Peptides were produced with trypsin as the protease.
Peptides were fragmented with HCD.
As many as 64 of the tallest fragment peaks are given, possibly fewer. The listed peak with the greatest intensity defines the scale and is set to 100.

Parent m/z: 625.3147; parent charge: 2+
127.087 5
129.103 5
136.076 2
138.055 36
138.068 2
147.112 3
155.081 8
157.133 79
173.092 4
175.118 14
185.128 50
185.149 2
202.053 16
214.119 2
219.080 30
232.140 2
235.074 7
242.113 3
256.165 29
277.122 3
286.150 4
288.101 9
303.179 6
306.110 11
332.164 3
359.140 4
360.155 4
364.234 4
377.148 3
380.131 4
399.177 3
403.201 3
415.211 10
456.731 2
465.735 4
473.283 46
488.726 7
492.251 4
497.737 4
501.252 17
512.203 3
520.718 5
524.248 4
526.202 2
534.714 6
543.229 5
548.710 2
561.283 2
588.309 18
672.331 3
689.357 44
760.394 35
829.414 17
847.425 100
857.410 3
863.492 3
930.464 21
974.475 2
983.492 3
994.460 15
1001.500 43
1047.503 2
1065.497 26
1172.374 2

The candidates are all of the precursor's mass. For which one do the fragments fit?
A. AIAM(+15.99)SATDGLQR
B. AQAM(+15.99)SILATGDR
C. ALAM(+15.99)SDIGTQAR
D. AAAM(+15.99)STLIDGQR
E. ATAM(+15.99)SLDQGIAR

A
Per candidate, the matched b and y ions number 13 for A, 1 for B, 9 for C, 4 for D and 2 for E.

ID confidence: high
Explained peaks: y1 (175.12), y2 (303.18), y4 (473.28), y5 (588.31), y6 (689.36), y7 (760.39), y8 (847.43), y9 (994.46), y9 2+ (497.74), y10 (1065.50), b2 (185.13), b3 (256.17), b4 (403.20), y2-NH3 (286.15), y6-NH3 (672.33), y8-H2O (829.41), y8-H2O 2+ (415.21), y9-CH4SO (930.46), y9-CH4SO 2+ (465.74), y9-H2O 2+ (488.73), y10-CH4SO (1001.50), y10-H2O 2+ (524.25), a2 (157.13), int AT-H2O (155.08), int AT (173.09), int AM(+15.99) (219.08), int M(+15.99)S (235.07), int AM(+15.99)S-H2O (288.10), int AM(+15.99)S (306.11), int IAM(+15.99) (332.16), int AM(+15.99)SA (377.15)